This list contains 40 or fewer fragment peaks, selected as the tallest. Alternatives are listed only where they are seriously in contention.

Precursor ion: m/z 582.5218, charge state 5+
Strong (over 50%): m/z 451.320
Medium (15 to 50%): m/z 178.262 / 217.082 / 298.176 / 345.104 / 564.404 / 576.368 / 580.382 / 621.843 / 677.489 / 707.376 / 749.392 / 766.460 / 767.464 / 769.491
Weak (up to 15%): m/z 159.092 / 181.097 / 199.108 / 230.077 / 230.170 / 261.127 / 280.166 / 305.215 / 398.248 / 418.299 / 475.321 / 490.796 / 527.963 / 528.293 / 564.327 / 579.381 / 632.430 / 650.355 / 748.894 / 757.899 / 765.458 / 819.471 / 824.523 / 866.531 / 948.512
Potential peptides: {"[TMTpro]-IITHPNFN[Deamidated]GNTLDNDIM[Oxidation]LIK[TMTpro]": "98%"}
Modifications: a TMTpro tag on the N-terminus, deamidation on N8, oxidation on M17 and a TMTpro tag on K20; Molecular formula: C117[13C]14H212N28[15N]4O39S; Error: +2.2 ppm; Matched intensity: 56%; Protein's organism: Sus scrofa; Measured neutral mass: 2907.573 Da
Ions assigned:
- 230.077: internal-DN
- 261.127: internal-IM[Oxidation]
- 305.215: cleaved tag
- 345.104: internal-DND
- 418.299: b1
- 451.320: y1
- 490.796: b6++
- 564.327: b7++
- 564.404: y2
- 621.843: b8++
- 632.430: b3
- 650.355: b9++
- 677.489: y3
- 707.376: b10++
- 748.894: b11-H2O++
- 749.392: b11-NH3++
- 757.899: b11++
- 769.491: b4
- 824.523: y4

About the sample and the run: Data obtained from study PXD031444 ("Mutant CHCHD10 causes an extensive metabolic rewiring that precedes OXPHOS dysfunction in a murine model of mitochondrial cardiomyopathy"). The sample under study is from Mus musculus. Digested with trypsin. Which instrument and fragmentation? Orbitrap Fusion Lumos and HCD.